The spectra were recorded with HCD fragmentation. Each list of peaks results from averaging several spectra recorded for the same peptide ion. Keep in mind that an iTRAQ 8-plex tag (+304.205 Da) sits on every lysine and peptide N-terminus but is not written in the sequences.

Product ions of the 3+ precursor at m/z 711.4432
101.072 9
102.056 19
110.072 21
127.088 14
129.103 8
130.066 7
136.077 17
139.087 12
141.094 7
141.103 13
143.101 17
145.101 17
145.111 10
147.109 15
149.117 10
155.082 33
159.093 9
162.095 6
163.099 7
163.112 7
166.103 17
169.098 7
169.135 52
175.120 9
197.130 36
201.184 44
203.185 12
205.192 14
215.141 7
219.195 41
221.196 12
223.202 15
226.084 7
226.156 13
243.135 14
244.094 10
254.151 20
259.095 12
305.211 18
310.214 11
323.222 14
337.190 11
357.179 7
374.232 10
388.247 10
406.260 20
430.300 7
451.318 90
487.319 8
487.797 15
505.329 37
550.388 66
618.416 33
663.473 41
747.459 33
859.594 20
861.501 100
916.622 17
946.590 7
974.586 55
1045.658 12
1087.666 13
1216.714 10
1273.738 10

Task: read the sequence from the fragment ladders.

Neutral mass 2131.308 Da (precursor m/z 711.4432, 3+).

Start at 19.018 (water plus a proton) and follow the y series from the C-terminus:
y1 451.318: +432.300 = K(+304.21)
y2 550.388: +99.070 = V
y3 663.473: +113.085 = L/I
y5 859.594: +196.121 = a gap that could be P + V
y6 916.622: +57.028 = G
y7 1045.658: +129.036 = E
The last y ion falls 1086.66 short of MH+, which corresponds to a stretch of undetermined residues

b series, read from the N-terminus, beginning at a proton (1.007):
b1 406.260: +405.253 = T with the terminal +304.21
b2 505.329: +99.069 = V
b3 618.416: +113.087 = L/I
b4 747.459: +129.043 = E
b5 861.501: +114.042 = N
b6 974.586: +113.085 = L/I
b7 1087.666: +113.080 = L/I
b8 1216.714: +129.048 = E
b9 1273.738: +57.024 = G

Sequence with mass gaps: TVLENLLEG{196.121}LVK. Mass does not tell L from I, so L stands for either.

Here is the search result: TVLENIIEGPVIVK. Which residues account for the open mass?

196.121 = PV (calculated 196.121)
Whole peptide: calculated 2131.308 Da, measured 2131.308.

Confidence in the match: confident
Annotation:
  451.318 y1
  550.388 y2
  663.473 y3
  859.594 y5
  430.300 y5^2+
  916.622 y6
  1045.658 y7
  406.260 b1
  505.329 b2
  618.416 b3
  747.459 b4
  861.501 b5
  974.586 b6
  1087.666 b7
  1216.714 b8
  1273.738 b9
  487.319 b2-18
  946.590 a6
  127.088 int GP-28
  155.082 int GP
  169.135 int PV-28
  197.130 int PV
  215.141 int LE-28
  226.084 int EN-18
  243.135 int LE
  244.094 int EN
  254.151 int GPV
  310.214 int PVI
  357.179 int LEN
  102.056 imm. E
  305.211 cleaved tag